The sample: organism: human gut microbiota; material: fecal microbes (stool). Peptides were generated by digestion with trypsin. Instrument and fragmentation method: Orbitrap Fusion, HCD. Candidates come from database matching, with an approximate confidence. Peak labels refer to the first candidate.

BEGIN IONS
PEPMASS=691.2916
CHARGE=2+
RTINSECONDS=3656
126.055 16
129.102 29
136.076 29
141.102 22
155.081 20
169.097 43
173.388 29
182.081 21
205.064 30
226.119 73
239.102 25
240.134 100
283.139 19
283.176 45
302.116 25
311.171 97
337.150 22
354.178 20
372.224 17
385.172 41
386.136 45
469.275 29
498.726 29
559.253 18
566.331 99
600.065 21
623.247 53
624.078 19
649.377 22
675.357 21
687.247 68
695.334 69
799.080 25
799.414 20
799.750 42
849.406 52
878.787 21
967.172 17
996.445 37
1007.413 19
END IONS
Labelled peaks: 136.076 is imm Y, 141.102 is a2, 155.081 is int. PG, 169.097 is b2, 182.081 is y1, 205.064 is int. GM[Oxidation], 239.102 is y2, 240.134 is b3, 283.176 is a4, 302.116 is int. PGM[Oxidation], 311.171 is b4, 385.172 is int. PATD, 386.136 is y3, 623.247 is y6-CH4SO, 687.247 is y6, 695.334 is b8, 849.406 is b10, 996.445 is b11, 1007.413 is y10-CH4SO
Possible peptides: {"APAAPATDPGM[Oxidation]M[Oxidation]GY": "99%"}
Modifications: oxidation on M11 and oxidation on M12
Molecular formula: C58H88N14O21S2
Theoretical neutral mass: 1380.5690 Da
Backbone bonds with an ion: 8 of 13
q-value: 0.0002
Order taken from the database: A1-P2, P5-D8, P9-G10